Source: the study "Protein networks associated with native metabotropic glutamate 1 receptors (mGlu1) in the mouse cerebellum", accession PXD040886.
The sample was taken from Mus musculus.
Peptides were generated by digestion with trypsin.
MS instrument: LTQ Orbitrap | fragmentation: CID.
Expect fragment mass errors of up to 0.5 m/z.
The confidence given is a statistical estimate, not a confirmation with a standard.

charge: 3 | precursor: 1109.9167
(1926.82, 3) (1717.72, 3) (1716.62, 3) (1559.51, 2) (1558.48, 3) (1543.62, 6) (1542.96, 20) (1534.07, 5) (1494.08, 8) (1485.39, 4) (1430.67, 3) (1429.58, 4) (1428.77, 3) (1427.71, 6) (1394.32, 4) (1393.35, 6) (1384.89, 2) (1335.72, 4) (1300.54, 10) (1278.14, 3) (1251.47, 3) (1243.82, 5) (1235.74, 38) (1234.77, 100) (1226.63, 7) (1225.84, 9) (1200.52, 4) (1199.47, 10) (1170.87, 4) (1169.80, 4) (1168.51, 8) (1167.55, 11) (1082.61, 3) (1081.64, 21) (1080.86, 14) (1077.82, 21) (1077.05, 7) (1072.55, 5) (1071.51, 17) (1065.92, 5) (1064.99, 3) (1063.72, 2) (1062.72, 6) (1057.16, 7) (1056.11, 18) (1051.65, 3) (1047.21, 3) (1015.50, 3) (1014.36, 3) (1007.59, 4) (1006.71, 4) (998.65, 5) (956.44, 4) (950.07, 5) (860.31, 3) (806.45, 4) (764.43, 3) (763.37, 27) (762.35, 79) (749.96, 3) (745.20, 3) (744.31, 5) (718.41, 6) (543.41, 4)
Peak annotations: 1199.47 (y11), 1300.54 (y12 +T), 1429.58 (y13 +E), 1716.62 (y16 +SAE), 1080.86 (y20(2+)), 1234.77 (y23(2+) +PPL), 860.31 (b8), 1167.55 (b11 +PPL), 749.96 (b14(2+) +PPH), 950.07 (b18(2+)), 1014.36 (b19(2+) +E), 1335.72 (b25(2+)), 1542.96 (b29(2+)), 762.35 (b8-98), 956.44 (b10-98), 1056.11 (b20-18(2+)), 1225.84 (y23-18(2+) or y23-17(2+)), 763.37 (b8-98+i), 1168.51 (b11+i), 1200.52 (y11+i), 1430.67 (y13+i), 1717.72 (y16+i)
Interpretation: RGPPVATT(+79.97)PPLPPHLSAEETPLFLADSVIPK
ID confidence: 60%
Lower-ranked matches: RGPPVAT(+79.97)TPPLPPHLSAEETPLFLADSVIPK (confidence 25%)
The fragments leave the site open.
Protein match: Metabotropic glutamate receptor 1 (Grm1, P97772)
Observed mass: 3326.728 Da